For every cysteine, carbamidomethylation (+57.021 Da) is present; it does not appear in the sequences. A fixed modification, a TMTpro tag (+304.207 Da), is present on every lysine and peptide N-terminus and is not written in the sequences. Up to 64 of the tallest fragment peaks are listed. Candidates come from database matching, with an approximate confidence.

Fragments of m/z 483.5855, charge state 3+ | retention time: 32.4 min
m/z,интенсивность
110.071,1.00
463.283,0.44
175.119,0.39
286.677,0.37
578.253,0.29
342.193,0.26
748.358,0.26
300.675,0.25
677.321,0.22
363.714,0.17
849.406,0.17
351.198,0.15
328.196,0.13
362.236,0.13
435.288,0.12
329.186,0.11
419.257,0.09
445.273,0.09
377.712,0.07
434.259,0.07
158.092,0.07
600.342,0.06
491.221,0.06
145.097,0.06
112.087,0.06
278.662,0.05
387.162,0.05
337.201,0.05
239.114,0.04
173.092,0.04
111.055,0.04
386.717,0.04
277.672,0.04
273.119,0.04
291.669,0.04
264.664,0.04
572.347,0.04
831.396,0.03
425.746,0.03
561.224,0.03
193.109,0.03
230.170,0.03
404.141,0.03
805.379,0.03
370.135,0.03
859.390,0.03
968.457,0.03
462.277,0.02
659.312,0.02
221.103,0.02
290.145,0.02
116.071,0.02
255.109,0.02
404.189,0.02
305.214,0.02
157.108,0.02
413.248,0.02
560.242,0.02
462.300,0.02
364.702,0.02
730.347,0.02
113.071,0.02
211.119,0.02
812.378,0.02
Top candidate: GTHTAVSSNDR
How sure: 99%
Modifications: only the fixed ones
Calculated monoisotopic mass: 1447.7340 Da
Precursor mass error: +0.5 ppm
Bonds covered: 10 of 10
Source protein: Endoplasmic reticulum aminopeptidase 1 (ERAP1, Q9NZ08)
Protein's organism: Homo sapiens
Precursor neutral mass: 1447.735 Da
Fragment matches: 110.071 (imm. H), 112.087 (imm. R-NH3), 145.097 (int. TA-CO), 157.108 (y1-H2O), 158.092 (y1-NH3), 173.092 (int. TA), 175.119 (y1), 211.119 (int. TH-CO), 221.103 (int. TH-H2O), 239.114 (int. TH), 273.119 (y2-NH3), 290.145 (y2), 291.669 (b3-H2O^2), 300.675 (b3^2), 305.214 (cleaved tag), 342.193 (b4-H2O^2), 351.198 (b4^2), 362.236 (b1), 377.712 (b5-H2O^2), 386.717 (b5^2), 387.162 (y3-NH3), 404.141 (int. SSND), 404.189 (y3), 435.288 (a2), 445.273 (b2-H2O), 463.283 (b2), 491.221 (y4), 560.242 (y5-H2O), 561.224 (y5-NH3), 572.347 (a3), 578.253 (y5), 600.342 (b3), 659.312 (y6-H2O), 677.321 (y6), 730.347 (y7-H2O), 748.358 (y7), 831.396 (y8-H2O), 849.406 (y8), 968.457 (y9-H2O)

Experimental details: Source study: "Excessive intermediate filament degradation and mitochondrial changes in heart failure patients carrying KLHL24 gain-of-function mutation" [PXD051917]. In terms of species, the sample is from Homo sapiens. The proteins had been digested by trypsin. Acquired on Orbitrap Exploris 480 with HCD.